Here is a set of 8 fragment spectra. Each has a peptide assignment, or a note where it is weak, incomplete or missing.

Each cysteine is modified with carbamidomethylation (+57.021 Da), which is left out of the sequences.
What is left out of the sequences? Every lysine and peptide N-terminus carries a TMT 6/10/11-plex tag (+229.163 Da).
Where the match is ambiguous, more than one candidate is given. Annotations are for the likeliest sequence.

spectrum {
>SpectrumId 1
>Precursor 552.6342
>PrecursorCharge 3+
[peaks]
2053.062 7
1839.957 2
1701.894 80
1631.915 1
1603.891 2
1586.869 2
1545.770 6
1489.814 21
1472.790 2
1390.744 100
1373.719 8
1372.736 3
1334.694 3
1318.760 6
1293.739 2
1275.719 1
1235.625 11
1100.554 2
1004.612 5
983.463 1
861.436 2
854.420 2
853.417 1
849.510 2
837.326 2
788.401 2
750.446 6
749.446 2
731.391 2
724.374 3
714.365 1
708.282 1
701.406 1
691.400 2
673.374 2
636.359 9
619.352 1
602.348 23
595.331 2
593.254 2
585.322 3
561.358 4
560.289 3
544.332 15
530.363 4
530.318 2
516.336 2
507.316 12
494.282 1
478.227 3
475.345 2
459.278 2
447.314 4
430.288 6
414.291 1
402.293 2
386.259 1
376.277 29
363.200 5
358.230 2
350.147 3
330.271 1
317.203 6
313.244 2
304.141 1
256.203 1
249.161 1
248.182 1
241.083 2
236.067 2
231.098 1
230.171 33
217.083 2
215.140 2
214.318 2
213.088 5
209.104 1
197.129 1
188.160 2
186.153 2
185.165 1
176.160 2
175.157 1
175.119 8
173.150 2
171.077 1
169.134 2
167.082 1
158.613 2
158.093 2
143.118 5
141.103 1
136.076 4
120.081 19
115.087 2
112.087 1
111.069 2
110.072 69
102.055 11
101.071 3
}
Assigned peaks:
102.055: imm E
136.076: imm Y
230.171: tag ion
376.277: y1
430.288: y2-NH3
447.314: y2
494.282: b2
544.332: y3-NH3
561.358: y3
595.331: b3
724.374: b4
853.417: b5
Possible peptides:
1. TYTEEELNAK - fairly confident

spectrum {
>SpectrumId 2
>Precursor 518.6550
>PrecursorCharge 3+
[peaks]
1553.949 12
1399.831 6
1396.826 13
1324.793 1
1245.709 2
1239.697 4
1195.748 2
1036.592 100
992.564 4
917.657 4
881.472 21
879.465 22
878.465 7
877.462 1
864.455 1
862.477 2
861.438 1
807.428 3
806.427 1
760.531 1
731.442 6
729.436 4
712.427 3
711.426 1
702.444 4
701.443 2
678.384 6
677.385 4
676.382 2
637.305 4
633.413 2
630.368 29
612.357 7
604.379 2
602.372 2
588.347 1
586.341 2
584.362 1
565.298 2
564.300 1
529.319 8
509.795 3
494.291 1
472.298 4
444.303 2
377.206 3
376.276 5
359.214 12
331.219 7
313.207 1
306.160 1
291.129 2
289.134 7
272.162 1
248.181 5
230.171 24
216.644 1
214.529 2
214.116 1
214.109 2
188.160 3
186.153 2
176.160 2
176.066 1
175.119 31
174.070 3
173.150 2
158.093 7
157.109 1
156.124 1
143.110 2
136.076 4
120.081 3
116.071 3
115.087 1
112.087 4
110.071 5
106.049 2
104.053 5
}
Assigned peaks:
136.076: imm Y
230.171: tag ion
331.219: a1
359.214: b1
376.276: y1
637.305: b3
917.657: y4
1195.748: y6
1553.949: parent
Possible peptides:
1. EYDLAKK - leaning

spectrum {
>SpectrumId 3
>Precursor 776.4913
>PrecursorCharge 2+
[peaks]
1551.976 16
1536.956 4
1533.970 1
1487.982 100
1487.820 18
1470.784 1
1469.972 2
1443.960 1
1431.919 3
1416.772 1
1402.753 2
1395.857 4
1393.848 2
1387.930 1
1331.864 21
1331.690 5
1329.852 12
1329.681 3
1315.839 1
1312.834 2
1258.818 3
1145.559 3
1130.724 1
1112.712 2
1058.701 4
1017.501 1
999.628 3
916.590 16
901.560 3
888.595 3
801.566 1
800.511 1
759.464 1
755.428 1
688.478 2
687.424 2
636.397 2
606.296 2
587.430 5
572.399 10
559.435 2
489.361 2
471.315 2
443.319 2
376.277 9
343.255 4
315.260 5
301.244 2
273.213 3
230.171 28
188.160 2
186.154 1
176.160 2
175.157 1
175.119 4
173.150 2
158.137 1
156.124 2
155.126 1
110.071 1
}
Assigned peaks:
230.171: tag ion
376.277: y1
489.361: y2
559.435: a1
572.399: y3-CH4SO
587.430: b1
636.397: y3
687.424: y4-CH4SO
688.478: b2
800.511: y5-CH4SO
801.566: b3
888.595: a4
901.560: y6-CH4SO
916.590: b4
999.628: b5-CH4SO
1112.712: b6-CH4SO
1551.976: parent
Possible peptides:
1. KTLDM(ox)IK - fairly confident

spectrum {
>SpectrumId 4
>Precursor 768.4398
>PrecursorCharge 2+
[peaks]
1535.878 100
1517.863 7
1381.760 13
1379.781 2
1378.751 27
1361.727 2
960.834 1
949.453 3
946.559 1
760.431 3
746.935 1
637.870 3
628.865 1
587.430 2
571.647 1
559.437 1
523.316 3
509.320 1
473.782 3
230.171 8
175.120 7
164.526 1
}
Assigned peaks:
175.120: y1
230.171: tag ion
473.782: b4^2+
523.316: b5^2+
559.437: a1
587.430: b1
628.865: b7-H2O^2+
637.870: b7^2+
946.559: b4
949.453: y8
1535.878: parent
Possible peptides:
1. KACQVTQSR - fairly confident

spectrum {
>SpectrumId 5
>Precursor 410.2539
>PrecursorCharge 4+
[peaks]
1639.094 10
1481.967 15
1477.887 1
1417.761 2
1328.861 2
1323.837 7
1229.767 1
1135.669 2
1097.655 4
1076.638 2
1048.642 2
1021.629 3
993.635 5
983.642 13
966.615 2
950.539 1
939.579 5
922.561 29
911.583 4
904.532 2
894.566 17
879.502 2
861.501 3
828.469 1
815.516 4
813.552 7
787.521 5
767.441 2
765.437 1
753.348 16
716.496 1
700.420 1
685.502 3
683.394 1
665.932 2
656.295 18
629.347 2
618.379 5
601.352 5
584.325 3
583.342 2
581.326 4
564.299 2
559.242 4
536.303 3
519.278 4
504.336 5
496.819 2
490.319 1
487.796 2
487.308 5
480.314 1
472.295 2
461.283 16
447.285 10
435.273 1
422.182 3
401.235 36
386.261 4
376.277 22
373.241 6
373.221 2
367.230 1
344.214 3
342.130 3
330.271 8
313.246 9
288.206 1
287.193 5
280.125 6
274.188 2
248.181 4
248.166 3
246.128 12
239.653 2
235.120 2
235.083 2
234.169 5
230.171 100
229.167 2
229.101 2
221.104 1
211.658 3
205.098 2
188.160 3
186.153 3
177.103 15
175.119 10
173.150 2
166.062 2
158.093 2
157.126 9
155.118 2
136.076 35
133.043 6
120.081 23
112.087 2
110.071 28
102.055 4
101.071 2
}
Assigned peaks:
101.071: imm Q
136.076: imm Y
230.171: tag ion
287.193: b1
373.241: a2
376.277: y1
401.235: b2
461.283: b4^2+
487.308: y2-NH3
504.336: y2
536.303: a3
564.299: b3
601.352: y3-NH3
618.379: y3
700.420: y4-NH3
904.532: b4-NH3
Possible peptides:
1. GNYKVNQK - confident

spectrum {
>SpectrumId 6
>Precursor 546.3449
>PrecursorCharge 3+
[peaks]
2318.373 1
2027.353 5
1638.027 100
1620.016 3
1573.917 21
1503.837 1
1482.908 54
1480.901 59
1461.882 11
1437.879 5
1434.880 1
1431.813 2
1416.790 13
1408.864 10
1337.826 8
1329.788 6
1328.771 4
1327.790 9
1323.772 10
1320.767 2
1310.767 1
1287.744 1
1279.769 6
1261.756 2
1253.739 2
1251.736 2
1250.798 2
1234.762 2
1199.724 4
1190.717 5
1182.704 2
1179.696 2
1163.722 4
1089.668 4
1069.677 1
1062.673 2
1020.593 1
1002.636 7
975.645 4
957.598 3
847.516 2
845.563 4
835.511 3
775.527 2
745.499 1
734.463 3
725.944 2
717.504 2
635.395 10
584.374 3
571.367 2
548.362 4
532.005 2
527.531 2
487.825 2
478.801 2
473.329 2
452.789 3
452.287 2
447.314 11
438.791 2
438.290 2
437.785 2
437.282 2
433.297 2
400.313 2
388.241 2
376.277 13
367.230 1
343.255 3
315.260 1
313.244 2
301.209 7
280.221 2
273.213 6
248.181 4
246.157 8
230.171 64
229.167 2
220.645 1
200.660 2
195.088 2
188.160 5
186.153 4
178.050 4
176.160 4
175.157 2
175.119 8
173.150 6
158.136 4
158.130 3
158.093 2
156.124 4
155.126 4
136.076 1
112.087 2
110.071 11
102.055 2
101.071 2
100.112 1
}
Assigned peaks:
230.171: tag ion
273.213: a1
301.209: b1
376.277: y1
388.241: b2
447.314: y2
452.287: b5^2+
548.362: y3
635.395: y4
734.463: y5
835.511: y6
1002.636: b6
1089.668: b7
1190.717: b8
1261.756: b9
Possible peptides:
1. ASGKTVSTAK - fairly confident

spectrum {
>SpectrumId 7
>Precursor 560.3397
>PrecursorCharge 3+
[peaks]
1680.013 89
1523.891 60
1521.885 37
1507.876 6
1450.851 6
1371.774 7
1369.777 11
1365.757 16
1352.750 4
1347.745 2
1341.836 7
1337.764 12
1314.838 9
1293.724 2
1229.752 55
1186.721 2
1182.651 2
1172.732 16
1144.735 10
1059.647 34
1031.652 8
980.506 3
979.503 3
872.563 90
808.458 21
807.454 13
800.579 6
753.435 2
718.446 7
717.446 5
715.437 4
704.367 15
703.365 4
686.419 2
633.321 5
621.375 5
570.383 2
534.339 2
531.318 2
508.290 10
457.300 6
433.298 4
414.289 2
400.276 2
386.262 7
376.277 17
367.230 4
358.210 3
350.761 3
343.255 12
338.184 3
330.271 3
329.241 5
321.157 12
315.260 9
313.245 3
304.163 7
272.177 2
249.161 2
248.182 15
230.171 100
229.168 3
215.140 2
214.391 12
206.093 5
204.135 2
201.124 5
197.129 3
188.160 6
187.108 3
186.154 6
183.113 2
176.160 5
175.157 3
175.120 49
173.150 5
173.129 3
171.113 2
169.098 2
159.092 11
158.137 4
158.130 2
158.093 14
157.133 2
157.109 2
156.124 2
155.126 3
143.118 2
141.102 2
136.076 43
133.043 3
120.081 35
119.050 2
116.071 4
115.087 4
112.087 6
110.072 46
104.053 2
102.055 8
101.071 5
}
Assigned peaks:
112.087: imm R-NH3
136.076: imm Y
157.109: y1-H2O
158.093: y1-NH3
159.092: imm W
175.120: y1
230.171: tag ion
315.260: a1
321.157: y2-NH3
338.184: y2
343.255: b1
350.761: b2^2+
508.290: y4
621.375: y5
807.454: y6
872.563: b4
979.503: y8
980.506: y8 M+1
1341.836: b8
Possible peptides:
1. IKGDWIGLYR - tentative
2. LKGDWLGLYR - tentative

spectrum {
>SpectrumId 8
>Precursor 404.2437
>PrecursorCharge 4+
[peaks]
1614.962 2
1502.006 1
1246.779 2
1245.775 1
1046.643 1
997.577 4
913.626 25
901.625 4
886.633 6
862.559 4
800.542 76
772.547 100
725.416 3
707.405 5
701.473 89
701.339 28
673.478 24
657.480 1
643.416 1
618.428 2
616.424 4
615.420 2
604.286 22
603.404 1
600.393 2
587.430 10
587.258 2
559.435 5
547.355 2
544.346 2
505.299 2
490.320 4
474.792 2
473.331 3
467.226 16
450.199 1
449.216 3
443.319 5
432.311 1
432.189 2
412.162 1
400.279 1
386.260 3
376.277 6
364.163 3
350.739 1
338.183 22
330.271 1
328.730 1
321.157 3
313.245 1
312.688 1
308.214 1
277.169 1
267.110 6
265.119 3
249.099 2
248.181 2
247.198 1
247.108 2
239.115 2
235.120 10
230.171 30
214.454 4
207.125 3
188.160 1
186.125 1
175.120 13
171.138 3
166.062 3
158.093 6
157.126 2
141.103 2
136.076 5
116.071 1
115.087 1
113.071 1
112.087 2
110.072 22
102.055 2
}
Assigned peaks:
102.055: imm E
110.072: imm H
112.087: imm R-NH3
136.076: imm Y
158.093: y1-NH3
175.120: y1
207.125: int PH-CO
230.171: tag ion
235.120: int PH
239.115: int HE-CO
249.099: int HE-H2O
267.110: int HE
321.157: y2-NH3
338.183: y2
364.163: int PHE
449.216: y3-H2O
450.199: y3-NH3
467.226: y3
559.435: a1
587.258: y4-NH3
587.430: b1
604.286: y4
673.478: a2
701.339: y5
701.473: b2
772.547: a3
800.542: b3
913.626: b4
Possible peptides:
1. KNVIPHEYR - confident

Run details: Organism of origin: Homo sapiens. The proteins underwent trypsin digestion. Which instrument? Q Exactive HF-X. Charge deconvolution was applied to those fragments whose charge was readable.